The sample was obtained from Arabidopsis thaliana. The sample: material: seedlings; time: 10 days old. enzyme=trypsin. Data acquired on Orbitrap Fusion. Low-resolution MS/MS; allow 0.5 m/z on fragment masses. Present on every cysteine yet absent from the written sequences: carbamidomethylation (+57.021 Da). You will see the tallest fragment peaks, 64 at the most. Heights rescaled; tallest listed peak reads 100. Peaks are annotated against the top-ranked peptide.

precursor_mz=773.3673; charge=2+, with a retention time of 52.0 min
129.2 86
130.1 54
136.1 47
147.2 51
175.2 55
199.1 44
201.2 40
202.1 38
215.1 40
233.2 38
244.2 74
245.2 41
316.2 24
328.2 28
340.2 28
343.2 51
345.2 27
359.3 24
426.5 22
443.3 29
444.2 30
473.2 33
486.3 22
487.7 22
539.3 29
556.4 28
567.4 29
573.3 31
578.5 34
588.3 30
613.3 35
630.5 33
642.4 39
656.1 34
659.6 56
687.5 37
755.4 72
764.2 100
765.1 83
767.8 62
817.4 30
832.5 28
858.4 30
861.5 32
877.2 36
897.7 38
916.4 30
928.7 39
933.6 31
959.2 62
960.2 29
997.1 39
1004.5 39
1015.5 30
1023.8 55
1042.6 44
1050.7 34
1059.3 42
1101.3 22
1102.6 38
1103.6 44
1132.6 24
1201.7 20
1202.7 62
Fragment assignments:
m/z 175.2: y1
m/z 916.4: y7
m/z 1015.5: y8
m/z 1102.6: y9
m/z 244.2: b2
m/z 343.2: b3
m/z 444.2: b4
m/z 630.5: b6
m/z 1004.5: b9
m/z 764.2: parent-H2O²⁺
Leading candidate: [Acetyl]-SNVTSVINM[Oxidation]EHTR
Confidence in the match: 50%
Not ruled out: DNDQSQEVRAVER (confidence 5%); none of these (confidence 45%)
More than one peptide fits the precursor and some of the fragments.
Observed mass: 1544.720 Da